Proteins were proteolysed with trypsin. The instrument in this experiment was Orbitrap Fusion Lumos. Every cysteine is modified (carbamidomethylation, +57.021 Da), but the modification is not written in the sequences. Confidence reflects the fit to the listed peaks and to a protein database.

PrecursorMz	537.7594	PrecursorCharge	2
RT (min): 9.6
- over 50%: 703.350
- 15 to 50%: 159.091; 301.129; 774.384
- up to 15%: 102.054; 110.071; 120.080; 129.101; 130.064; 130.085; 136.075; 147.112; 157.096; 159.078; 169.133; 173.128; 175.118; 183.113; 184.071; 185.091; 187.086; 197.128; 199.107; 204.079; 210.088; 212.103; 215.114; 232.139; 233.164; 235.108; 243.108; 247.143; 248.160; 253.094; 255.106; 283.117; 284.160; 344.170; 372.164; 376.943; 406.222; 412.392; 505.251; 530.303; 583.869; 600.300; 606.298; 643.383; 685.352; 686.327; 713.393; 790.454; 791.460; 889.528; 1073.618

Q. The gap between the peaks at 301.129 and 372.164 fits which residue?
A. Subtraction gives 71.035, which matches the residue mass of alanine (A) (71.037).

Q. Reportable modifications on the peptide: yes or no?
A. No reportable modification.

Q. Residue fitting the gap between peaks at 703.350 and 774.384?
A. For a gap of 71.034, the match is alanine (A), with residue mass 71.037.

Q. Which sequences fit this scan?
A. GGWAPTSWGR
Conf.: secure, 99%

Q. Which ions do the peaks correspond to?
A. 703.350 [y6+], 159.091 [imm W], 301.129 [b3+], 774.384 [y7+], 606.298 [y5+], 372.164 [b4+], 505.251 [y4+], 686.327 [y6-NH3+], 344.170 [a4+], 175.118 [y1+], 232.139 [y2+], 283.117 [b3-H2O+], 215.114 [y2-NH3+], 199.107 [int. PT]

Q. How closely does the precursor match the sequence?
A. The error is 0.0 ppm, given a calculated m/z of 537.7594.

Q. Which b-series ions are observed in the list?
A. b3 and b4.